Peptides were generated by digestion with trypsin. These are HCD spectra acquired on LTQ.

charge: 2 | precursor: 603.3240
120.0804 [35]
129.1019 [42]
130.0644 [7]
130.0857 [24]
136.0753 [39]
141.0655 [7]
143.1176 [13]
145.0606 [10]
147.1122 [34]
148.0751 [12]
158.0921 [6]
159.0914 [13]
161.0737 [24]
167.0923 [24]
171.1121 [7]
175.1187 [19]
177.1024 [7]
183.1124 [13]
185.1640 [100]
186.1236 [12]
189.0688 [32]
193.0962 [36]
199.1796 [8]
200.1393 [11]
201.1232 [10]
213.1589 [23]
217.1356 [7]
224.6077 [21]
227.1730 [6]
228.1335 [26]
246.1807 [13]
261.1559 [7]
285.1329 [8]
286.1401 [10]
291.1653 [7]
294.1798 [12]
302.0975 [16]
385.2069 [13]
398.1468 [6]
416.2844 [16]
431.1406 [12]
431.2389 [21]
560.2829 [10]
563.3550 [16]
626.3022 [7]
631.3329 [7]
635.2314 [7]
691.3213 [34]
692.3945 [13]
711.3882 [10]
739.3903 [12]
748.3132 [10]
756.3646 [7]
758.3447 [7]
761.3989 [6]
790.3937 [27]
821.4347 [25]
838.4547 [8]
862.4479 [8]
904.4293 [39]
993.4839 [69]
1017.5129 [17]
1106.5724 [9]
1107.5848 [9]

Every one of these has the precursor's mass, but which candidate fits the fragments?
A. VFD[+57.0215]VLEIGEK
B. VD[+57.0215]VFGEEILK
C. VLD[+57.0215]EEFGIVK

C. Match counts for b and y ions: 3 for A, 2 for B and 10 for C.

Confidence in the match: 0.90
Identified fragments: immonium F 120.0804 | y1-H2O 129.1019 | y1-NH3 130.0857 | y1 147.1122 | a2 185.1640 | b2 213.1589 | y2 246.1807 | b3 385.2069 | y4 416.2844 | int(D[+57.0215]EE) 431.1406 | y5 563.3550 | y6 692.3945 | y7 821.4347 | y8 993.4839 | y9 1106.5724 | y9+i 1107.5848